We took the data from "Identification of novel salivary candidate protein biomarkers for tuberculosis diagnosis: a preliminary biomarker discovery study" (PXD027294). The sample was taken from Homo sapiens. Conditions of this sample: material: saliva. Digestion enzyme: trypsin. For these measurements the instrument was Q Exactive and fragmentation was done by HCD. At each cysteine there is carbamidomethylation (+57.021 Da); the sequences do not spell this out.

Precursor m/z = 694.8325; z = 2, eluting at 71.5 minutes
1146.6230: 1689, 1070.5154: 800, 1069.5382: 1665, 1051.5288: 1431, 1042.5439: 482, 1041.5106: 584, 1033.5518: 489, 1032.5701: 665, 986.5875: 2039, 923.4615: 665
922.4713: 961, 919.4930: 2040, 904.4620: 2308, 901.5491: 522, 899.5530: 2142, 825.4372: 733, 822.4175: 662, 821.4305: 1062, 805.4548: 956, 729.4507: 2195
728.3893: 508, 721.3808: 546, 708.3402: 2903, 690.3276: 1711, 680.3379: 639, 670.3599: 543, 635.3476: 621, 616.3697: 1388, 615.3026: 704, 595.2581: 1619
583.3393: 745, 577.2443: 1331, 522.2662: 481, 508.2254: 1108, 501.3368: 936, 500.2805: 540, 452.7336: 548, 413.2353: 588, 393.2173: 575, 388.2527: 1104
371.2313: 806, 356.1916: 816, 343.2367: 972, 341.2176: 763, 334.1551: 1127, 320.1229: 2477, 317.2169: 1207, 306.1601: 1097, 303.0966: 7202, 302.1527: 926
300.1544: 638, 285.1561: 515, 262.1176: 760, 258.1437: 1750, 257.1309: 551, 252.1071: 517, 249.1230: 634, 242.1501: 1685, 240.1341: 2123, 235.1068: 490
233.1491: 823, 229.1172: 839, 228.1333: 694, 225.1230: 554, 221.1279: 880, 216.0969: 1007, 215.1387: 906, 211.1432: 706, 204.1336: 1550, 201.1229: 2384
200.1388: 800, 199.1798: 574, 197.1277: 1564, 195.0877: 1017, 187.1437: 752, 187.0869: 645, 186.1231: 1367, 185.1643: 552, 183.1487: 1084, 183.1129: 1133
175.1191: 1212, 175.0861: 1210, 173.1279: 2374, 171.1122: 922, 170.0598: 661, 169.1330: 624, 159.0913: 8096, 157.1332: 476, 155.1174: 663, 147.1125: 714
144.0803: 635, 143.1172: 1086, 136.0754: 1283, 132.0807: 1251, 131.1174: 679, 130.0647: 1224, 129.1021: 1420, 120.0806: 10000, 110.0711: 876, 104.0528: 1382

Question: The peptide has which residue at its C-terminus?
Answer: D, aspartate.

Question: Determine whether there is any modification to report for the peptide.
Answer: No modification to report.

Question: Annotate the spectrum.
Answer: 320.1229 (y2 +WD) | 195.0877 (b2 +GH) | 252.1071 (b3 +G) | 508.2254 (b7) | 595.2581 (b8 +S) | 708.3402 (b9 +I) | 821.4305 (b10 +L) | 922.4713 (b11 +T) | 1069.5382 (b12 +F) | 577.2443 (b8-H2O) | 690.3276 (b9-H2O) | 904.4620 (b11-H2O) | 452.7336 (b11-H2O 2+) | 1051.5288 (b12-H2O) | 216.0969 (internal GAS) | 110.0711 (imm H) | 120.0806 (imm F) | 159.0913 (imm W)

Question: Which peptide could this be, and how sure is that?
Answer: GHGAGGASILTFWD
Match probability: 0.99
Alternatives: none

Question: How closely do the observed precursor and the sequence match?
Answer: That is an error of -1.2 ppm, since the calculated m/z is 694.8333.

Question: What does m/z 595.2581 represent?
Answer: m/z 595.2581, ion b8, the first 8 residues (GHGAGGAS), charge 1+.

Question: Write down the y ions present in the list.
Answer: y2.